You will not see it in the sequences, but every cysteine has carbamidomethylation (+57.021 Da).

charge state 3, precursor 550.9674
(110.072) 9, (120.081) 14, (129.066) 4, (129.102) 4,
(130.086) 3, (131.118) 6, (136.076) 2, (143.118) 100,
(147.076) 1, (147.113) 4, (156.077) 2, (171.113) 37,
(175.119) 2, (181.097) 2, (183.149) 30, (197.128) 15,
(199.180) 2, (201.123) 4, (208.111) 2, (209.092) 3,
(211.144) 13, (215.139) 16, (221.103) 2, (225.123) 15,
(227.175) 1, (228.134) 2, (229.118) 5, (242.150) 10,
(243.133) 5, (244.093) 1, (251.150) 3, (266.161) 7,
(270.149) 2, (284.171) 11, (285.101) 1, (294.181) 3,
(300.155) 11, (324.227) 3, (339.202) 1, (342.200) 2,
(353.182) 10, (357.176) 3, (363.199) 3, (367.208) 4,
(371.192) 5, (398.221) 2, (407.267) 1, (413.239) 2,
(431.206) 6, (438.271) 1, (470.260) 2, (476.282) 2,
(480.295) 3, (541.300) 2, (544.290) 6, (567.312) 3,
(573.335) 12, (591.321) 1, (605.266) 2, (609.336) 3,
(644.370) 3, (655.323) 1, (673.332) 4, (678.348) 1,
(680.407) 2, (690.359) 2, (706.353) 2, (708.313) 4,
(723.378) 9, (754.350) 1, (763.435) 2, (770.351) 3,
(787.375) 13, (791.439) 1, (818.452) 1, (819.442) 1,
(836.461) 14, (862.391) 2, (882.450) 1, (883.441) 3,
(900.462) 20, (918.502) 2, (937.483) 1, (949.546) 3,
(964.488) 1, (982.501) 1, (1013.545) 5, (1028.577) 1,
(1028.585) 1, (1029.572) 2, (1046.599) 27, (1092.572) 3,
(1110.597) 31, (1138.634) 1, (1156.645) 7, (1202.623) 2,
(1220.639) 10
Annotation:
- 147.113: y1
- 284.171: y2
- 431.206: y3
- 544.290: y4
- 673.332: y5
- 787.375: y6
- 900.462: y7
- 1013.545: y8
- 1110.597: y9
- 171.113: b2
- 300.155: b3
- 413.239: b4
- 541.300: b5
- 129.102: y1-H2O
- 130.086: y1-NH3
- 266.161: y2-H2O
- 367.208: y3-CH4SO
- 480.295: y4-CH4SO
- 609.336: y5-CH4SO
- 655.323: y5-H2O
- 723.378: y6-CH4SO
- 770.351: y6-NH3
- 836.461: y7-CH4SO
- 882.450: y7-H2O
- 883.441: y7-NH3
- 949.546: y8-CH4SO
- 1046.599: y9-CH4SO
- 1220.639: y10-H2O
- 143.118: a2
- 183.149: internal-PI-CO
- 199.180: internal-IL-CO
- 201.123: internal-VE-CO
- 211.144: internal-PI
- 215.139: internal-EL-CO
- 225.123: internal-EL-H2O
- 227.175: internal-IL
- 228.134: internal-LN
- 229.118: internal-VE
- 242.150: internal-LQ
- 243.133: internal-EL
- 244.093: internal-NE
- 285.101: internal-M[+15.9949]H
- 324.227: internal-PIL
- 339.202: internal-LQP
- 342.200: internal-VEL
- 353.182: internal-ELQ-H2O
- 357.176: internal-LNE
- 371.192: internal-ELQ
- 438.271: internal-PILN
- 470.260: internal-VELQ
- 567.312: internal-PILNE
- 110.072: H immonium
Hits:
- AVELQPILNELM[+15.9949]HK (prob. 0.99)
Mods: oxidation on M12 | Formula: C73H123N19O22S | Monoisotopic mass: 1649.8811 Da | Cleavages seen: 12 of 13 | Measured neutral mass: 1649.880 Da | Stretches of unproven order: A1-V2

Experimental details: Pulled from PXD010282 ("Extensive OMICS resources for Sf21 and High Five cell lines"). Organisms in this study: Spodoptera frugiperda and Trichoplusia ni. Conditions of this sample: strain: Sf21; material: cells; extract: tryptic peptides, high pH reversed-phase prefractionated; method: MaxQuant Andromeda peak list, HCD FTMS. Proteins were digested with trypsin. Note that fragments of known charge are reported as if singly charged.